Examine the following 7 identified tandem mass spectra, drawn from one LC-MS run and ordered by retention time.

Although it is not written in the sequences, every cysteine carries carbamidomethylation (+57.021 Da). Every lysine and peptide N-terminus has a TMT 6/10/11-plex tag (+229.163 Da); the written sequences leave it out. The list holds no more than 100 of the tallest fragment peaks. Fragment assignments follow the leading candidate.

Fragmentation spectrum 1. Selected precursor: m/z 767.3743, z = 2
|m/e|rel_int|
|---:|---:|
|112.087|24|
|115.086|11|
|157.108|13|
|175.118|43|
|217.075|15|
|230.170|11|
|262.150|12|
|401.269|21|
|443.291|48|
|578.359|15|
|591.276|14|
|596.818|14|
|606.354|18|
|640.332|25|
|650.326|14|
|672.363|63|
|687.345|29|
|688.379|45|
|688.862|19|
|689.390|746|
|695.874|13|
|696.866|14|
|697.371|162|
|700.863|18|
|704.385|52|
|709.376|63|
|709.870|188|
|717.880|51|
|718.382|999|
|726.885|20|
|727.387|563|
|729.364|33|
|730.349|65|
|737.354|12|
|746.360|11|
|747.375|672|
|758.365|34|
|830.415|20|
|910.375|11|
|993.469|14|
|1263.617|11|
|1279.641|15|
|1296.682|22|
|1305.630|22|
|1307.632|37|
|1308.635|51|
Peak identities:
| m/z | ion |
|---|---|
| 175.118 | y1 +R |
| 262.150 | y2 +S |
| 650.326 | y5 +PYQ |
| 747.375 | y6 +P |
| 443.291 | b2 +GR |
| 606.354 | b3 +Y |
| 157.108 | y1-H2O |
| 729.364 | y6-H2O |
| 730.349 | y6-NH3 |
| 830.415 | y7-H3PO4 |
| 910.375 | y7-H2O |
| 993.469 | y8-H3PO4 |
| 689.390 | b4-H3PO4 |
| 578.359 | a3 |
| 718.382 | prec-H3PO4²⁺ |
| 758.365 | prec-H2O²⁺ |
| 112.087 | imm R-NH3 |
| 230.170 | cleaved tag |
Top candidate: GRYT(ph)PPYQSR (confidence 0.99)
Precursor mass error: +0.0 ppm

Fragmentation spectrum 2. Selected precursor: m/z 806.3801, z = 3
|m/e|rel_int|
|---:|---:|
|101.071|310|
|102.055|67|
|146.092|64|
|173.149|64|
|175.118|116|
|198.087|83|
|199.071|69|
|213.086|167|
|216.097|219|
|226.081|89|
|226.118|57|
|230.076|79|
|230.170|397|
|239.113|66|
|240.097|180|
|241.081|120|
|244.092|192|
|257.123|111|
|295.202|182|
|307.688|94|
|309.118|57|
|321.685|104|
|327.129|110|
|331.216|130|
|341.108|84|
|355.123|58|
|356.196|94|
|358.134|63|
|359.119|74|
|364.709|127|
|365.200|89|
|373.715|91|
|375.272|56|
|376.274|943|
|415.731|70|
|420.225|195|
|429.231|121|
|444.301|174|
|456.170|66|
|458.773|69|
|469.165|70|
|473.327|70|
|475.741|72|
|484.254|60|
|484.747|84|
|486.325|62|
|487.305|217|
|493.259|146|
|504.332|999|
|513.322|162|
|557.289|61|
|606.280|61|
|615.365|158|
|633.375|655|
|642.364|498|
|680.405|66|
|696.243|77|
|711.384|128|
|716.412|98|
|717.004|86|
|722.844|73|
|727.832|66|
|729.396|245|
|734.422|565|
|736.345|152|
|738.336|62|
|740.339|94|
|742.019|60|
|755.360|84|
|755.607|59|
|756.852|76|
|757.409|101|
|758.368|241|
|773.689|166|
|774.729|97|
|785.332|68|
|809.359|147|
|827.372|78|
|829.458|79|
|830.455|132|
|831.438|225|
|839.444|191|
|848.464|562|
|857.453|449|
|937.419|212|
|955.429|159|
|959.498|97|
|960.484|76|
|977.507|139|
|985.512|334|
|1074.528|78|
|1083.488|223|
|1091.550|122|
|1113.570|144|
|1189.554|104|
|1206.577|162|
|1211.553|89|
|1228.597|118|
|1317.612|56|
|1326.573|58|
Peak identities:
| m/z | ion |
|---|---|
| 376.274 | y1 +K |
| 504.332 | y2 +Q |
| 633.375 | y3 +E |
| 734.422 | y4 +T |
| 848.464 | y5 +N |
| 977.507 | y6 +E |
| 1091.550 | y7 +N |
| 1206.577 | y8 +D |
| 331.216 | b1 +T |
| 444.301 | b2 +L |
| 740.339 | b4 +S(ph)E |
| 827.372 | b5 +S |
| 955.429 | b6 +Q |
| 1083.488 | b7 +Q |
| 1211.553 | b8 +Q |
| 1326.573 | b9 +D |
| 486.325 | y2-H2O |
| 487.305 | y2-NH3 |
| 615.365 | y3-H2O |
| 716.412 | y4-H2O |
| 830.455 | y5-H2O |
| 831.438 | y5-NH3 |
| 415.731 | y5-H2O²⁺ |
| 959.498 | y6-H2O |
| 960.484 | y6-NH3 |
| 1074.528 | y7-NH3 |
| 1189.554 | y8-NH3 |
| 1317.612 | y9-NH3 |
| 722.844 | y10-H2O²⁺ |
| 513.322 | b3-H3PO4 |
| 642.364 | b4-H3PO4 |
| 729.396 | b5-H3PO4 |
| 809.359 | b5-H2O |
| 857.453 | b6-H3PO4 |
| 937.419 | b6-H2O |
| 985.512 | b7-H3PO4 |
| 1113.570 | b8-H3PO4 |
| 1228.597 | b9-H3PO4 |
| 198.087 | internal SQ-H2O |
| 216.097 | internal SQ |
| 230.076 | internal DN |
| 244.092 | internal QD |
| 257.123 | internal QQ |
| 341.108 | internal DNE-H2O |
| 358.134 | internal QDN |
| 359.119 | internal DNE |
| 101.071 | imm Q |
| 102.055 | imm E |
| 230.170 | cleaved tag |
Top candidate: TLS(ph)ESQQQDNENTEQK (confidence 0.99)
Precursor mass error: +1.0 ppm

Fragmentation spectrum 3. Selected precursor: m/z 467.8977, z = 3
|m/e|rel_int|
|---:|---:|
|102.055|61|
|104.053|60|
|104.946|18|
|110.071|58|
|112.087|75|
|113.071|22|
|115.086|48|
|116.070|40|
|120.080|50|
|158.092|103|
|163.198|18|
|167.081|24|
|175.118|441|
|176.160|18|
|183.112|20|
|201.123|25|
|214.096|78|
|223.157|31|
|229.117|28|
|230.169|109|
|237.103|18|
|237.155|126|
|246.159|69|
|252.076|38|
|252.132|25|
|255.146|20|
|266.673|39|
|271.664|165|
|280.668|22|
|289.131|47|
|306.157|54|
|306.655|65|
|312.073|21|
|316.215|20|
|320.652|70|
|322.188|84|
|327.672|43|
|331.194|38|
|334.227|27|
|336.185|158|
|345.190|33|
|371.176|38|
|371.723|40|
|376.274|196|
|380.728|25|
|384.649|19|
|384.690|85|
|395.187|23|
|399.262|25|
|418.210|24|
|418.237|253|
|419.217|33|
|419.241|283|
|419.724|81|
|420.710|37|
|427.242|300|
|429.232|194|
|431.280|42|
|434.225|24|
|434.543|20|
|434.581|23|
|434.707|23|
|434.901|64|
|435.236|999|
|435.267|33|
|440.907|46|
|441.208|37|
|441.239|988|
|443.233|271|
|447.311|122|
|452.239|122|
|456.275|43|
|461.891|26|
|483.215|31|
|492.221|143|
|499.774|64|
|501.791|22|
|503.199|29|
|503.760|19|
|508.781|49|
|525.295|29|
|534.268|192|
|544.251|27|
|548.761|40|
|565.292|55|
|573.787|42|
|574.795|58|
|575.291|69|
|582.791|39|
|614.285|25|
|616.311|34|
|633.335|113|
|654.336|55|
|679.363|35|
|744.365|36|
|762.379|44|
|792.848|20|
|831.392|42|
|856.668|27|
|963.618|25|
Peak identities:
| m/z | ion |
|---|---|
| 175.118 | y1 +R |
| 306.157 | y2 +M |
| 419.241 | y3 +L |
| 534.268 | y4 +D |
| 633.335 | y5 +V |
| 762.379 | y6 +E |
| 237.155 | b2²⁺ +SR |
| 320.652 | b3²⁺ +S(ph) |
| 434.707 | b5²⁺ +EV |
| 492.221 | b6²⁺ +D |
| 548.761 | b7²⁺ +L |
| 614.285 | b8²⁺ +M |
| 158.092 | y1-NH3 |
| 289.131 | y2-NH3 |
| 616.311 | y5-NH3 |
| 744.365 | y6-H2O |
| 831.392 | y7-H3PO4 |
| 456.275 | b2-NH3 |
| 271.664 | b3-H3PO4²⁺ |
| 336.185 | b4-H3PO4²⁺ |
| 443.233 | b6-H3PO4²⁺ |
| 483.215 | b6-H2O²⁺ |
| 499.774 | b7-H3PO4²⁺ |
| 565.292 | b8-H3PO4²⁺ |
| 435.236 | prec-H3PO4³⁺ |
| 461.891 | prec-H2O³⁺ |
| 201.123 | internal EV-CO |
| 229.117 | internal EV |
| 102.055 | imm E |
| 104.053 | imm M |
| 112.087 | imm R-NH3 |
| 230.169 | cleaved tag |
Top candidate: SRS(ph)EVDLMR (confidence 0.99)
Precursor mass error: +1.9 ppm

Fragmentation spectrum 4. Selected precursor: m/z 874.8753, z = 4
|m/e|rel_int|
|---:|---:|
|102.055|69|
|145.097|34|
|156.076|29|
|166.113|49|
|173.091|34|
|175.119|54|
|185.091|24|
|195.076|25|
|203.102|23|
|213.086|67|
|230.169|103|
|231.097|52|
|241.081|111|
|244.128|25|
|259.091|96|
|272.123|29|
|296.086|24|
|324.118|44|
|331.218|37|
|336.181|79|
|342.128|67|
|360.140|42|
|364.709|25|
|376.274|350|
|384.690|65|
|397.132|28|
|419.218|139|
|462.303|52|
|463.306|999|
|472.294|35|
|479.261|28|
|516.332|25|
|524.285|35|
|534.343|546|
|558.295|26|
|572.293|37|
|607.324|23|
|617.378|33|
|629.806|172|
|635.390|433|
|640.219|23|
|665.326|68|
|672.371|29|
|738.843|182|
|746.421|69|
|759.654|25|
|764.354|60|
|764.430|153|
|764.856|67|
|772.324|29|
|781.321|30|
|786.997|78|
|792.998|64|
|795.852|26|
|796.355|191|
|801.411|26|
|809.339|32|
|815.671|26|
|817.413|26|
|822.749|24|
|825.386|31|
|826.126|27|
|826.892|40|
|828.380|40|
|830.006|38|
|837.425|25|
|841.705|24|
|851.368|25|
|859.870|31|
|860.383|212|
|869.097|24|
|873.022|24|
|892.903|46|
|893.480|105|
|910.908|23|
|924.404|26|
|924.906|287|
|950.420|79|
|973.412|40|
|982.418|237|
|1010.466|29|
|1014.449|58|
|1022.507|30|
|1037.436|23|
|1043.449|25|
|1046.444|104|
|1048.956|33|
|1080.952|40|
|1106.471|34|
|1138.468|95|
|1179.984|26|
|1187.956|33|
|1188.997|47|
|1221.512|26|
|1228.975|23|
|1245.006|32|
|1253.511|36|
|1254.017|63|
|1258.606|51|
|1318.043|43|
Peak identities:
| m/z | ion |
|---|---|
| 376.274 | y1 +K |
| 463.306 | y2 +S |
| 534.343 | y3 +A |
| 635.390 | y4 +T |
| 764.430 | y5 +E |
| 893.480 | y6 +E |
| 1022.507 | y7 +E |
| 472.294 | b2 +LE |
| 672.371 | b4 +AE |
| 801.411 | b5 +E |
| 479.261 | b6²⁺ +R |
| 572.293 | b8²⁺ +GE |
| 1258.606 | b9 +D |
| 629.806 | b9²⁺ |
| 665.326 | b10²⁺ +A |
| 738.843 | b11²⁺ +M(ox) |
| 796.355 | b12²⁺ +D |
| 860.383 | b13²⁺ +Q |
| 924.906 | b14²⁺ +E |
| 982.418 | b15²⁺ +D |
| 1046.444 | b16²⁺ +Q |
| 516.332 | y3-H2O |
| 617.378 | y4-H2O |
| 746.421 | y5-H2O |
| 973.412 | b15-H2O²⁺ |
| 1037.436 | b16-H2O²⁺ |
| 1080.952 | b17-H3PO4²⁺ |
| 1138.468 | b18-H3PO4²⁺ |
| 1188.997 | b19-H3PO4²⁺ |
| 1228.975 | b19-H2O²⁺ |
| 1253.511 | b20-H3PO4²⁺ |
| 1318.043 | b21-H3PO4²⁺ |
| 145.097 | internal TA-CO |
| 173.091 | internal TA |
| 203.102 | internal TE-CO |
| 213.086 | internal TE-H2O |
| 231.097 | internal TE |
| 241.081 | internal EE-H2O |
| 259.091 | internal EE |
| 342.128 | internal TEE-H2O |
| 360.140 | internal TEE |
| 102.055 | imm E |
| 230.169 | cleaved tag |
| 1254.017 | b20-H3PO4²⁺ isotope |
Top candidate: LEAEERGEDAM(ox)DQEDQS(ph)DTEEETASK (confidence 0.95)
Precursor mass error: -1.2 ppm

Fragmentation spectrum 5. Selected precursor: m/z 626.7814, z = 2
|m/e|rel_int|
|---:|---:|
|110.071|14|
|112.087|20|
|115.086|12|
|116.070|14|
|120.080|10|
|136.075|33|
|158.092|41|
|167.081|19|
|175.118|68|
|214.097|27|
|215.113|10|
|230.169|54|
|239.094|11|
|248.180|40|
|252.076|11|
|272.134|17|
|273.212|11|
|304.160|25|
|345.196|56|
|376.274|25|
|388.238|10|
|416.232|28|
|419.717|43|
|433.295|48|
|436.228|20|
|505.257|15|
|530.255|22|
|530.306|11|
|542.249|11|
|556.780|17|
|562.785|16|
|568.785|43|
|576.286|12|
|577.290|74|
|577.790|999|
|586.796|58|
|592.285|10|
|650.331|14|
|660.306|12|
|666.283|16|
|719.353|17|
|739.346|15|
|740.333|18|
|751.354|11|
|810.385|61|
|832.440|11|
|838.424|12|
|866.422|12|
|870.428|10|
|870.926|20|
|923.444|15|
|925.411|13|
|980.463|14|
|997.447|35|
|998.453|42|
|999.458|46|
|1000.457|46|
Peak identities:
| m/z | ion |
|---|---|
| 175.118 | y1 +R |
| 436.228 | y4 +FGG |
| 345.196 | b1 +D |
| 416.232 | b2 +A |
| 650.331 | b4 +YA |
| 158.092 | y1-NH3 |
| 215.113 | y2-NH3 |
| 272.134 | y3-NH3 |
| 576.286 | y6-H3PO4 |
| 739.346 | y7-H3PO4 |
| 810.385 | y8-H3PO4 |
| 719.353 | b5-H3PO4 |
| 866.422 | b6-H3PO4 |
| 923.444 | b7-H3PO4 |
| 980.463 | b8-H3PO4 |
| 388.238 | a2 |
| 577.790 | prec-H3PO4²⁺ |
| 112.087 | imm R-NH3 |
| 120.080 | imm F |
| 136.075 | imm Y |
| 230.169 | cleaved tag |
Top candidate: DAYAS(ph)FGGR (confidence 0.99)
Precursor mass error: -0.4 ppm

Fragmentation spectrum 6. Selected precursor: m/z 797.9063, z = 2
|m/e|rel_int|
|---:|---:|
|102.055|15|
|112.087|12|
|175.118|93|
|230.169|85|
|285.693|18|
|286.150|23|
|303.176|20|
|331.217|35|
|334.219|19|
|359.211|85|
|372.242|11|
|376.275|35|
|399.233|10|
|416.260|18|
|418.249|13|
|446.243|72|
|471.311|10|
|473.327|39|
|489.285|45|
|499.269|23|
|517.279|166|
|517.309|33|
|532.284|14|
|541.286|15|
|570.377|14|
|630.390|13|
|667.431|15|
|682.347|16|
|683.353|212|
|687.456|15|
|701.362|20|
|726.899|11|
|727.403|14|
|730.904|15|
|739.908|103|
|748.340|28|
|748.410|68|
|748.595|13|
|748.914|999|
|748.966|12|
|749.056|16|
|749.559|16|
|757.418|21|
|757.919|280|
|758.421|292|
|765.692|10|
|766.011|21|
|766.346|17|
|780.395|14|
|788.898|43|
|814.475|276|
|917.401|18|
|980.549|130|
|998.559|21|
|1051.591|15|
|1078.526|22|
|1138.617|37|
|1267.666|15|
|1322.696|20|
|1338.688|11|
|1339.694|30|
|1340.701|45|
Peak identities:
| m/z | ion |
|---|---|
| 175.118 | y1 +R |
| 303.176 | y2 +Q |
| 416.260 | y3 +L |
| 517.309 | y4 +T |
| 630.390 | y5 +I |
| 814.475 | y7 +PS |
| 1078.526 | y9 +PS(ph) |
| 359.211 | b1 +E |
| 446.243 | b2 +S |
| 517.279 | b3 +A |
| 286.150 | y2-NH3 |
| 399.233 | y3-NH3 |
| 980.549 | y9-H3PO4 |
| 1051.591 | y10-H3PO4 |
| 1138.617 | y11-H3PO4 |
| 499.269 | b3-H2O |
| 683.353 | b5-H3PO4 |
| 331.217 | a1 |
| 418.249 | a2 |
| 489.285 | a3 |
| 748.914 | prec-H3PO4²⁺ |
| 788.898 | prec-H2O²⁺ |
| 102.055 | imm E |
| 112.087 | imm R-NH3 |
| 230.169 | cleaved tag |
Top candidate: ESAPS(ph)PSITLQR (confidence 0.95)
Precursor mass error: +0.9 ppm

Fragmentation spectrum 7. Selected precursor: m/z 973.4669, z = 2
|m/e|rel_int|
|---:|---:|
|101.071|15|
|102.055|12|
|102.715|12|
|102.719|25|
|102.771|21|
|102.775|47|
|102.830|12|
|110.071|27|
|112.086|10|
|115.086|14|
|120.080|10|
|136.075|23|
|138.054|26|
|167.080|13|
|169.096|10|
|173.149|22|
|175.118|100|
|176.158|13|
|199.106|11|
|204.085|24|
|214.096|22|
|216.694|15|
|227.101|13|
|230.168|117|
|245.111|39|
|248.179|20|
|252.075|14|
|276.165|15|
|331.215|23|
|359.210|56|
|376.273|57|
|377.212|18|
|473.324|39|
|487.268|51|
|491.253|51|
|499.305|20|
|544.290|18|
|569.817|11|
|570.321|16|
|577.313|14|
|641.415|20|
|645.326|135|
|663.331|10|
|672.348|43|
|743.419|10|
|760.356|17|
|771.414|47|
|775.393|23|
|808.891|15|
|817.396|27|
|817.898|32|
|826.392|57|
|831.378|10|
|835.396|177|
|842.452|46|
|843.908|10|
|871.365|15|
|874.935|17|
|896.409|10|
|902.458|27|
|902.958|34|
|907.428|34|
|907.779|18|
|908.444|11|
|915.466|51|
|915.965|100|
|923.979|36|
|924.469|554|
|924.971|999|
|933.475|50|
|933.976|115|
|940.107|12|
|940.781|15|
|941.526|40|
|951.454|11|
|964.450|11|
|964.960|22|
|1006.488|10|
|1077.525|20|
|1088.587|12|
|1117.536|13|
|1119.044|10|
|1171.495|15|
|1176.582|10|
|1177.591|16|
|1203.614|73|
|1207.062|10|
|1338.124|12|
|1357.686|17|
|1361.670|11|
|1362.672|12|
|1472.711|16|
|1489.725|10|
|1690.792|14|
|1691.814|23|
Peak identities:
| m/z | ion |
|---|---|
| 175.118 | y1 +R |
| 276.165 | y2 +T |
| 377.212 | y3 +T |
| 491.253 | y4 +N |
| 359.210 | b1 +E |
| 487.268 | b2 +Q |
| 544.290 | b3 +G |
| 672.348 | b4 +Q |
| 771.414 | b5 +V |
| 842.452 | b6 +A |
| 941.526 | b7 +V |
| 1088.587 | b8 +F |
| 1203.614 | b9 +D |
| 645.326 | y6-H3PO4 |
| 760.356 | y7-H3PO4 |
| 907.428 | y8-H3PO4 |
| 1006.488 | y9-H3PO4 |
| 1077.525 | y10-H3PO4 |
| 1361.670 | y13-H3PO4 |
| 1489.725 | y14-H3PO4 |
| 1357.686 | b11-H3PO4 |
| 331.215 | a1 |
| 743.419 | a5 |
| 924.469 | prec-H3PO4²⁺ |
| 964.450 | prec-H2O²⁺ |
| 101.071 | imm Q |
| 102.055 | imm E |
| 112.086 | imm R-NH3 |
| 120.080 | imm F |
| 230.168 | cleaved tag |
| 924.971 | prec-H3PO4²⁺ isotope |
| 964.960 | prec-H2O²⁺ isotope |
| 1362.672 | y13-H3PO4 isotope |
Top candidate: EQGQVAVFDAT(ph)NTTR (confidence 0.99)
Precursor mass error: +2.4 ppm

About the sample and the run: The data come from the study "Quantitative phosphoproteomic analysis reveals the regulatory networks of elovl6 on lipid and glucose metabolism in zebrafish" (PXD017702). Sample source (organism): Danio rerio. The study asks how loss of the fatty acid elongase elovl6 rewires lipid and glucose metabolism in zebrafish liver. Livers of wild-type and elovl6 knockout fish (three fish pooled per sample, three samples per genotype) were analysed by transcriptomics, TMT proteomics and TMT phosphoproteomics. These runs are high-pH fractions of one TMT-labelled, phosphopeptide-enriched pool holding both genotypes. The sample: material: liver; extract: IMAC phosphopeptide enrichment; tmt mix: wild type and elovl6 knockout livers. Enzymatic digestion was performed using trypsin. How were the spectra acquired? On Q Exactive Plus, using HCD.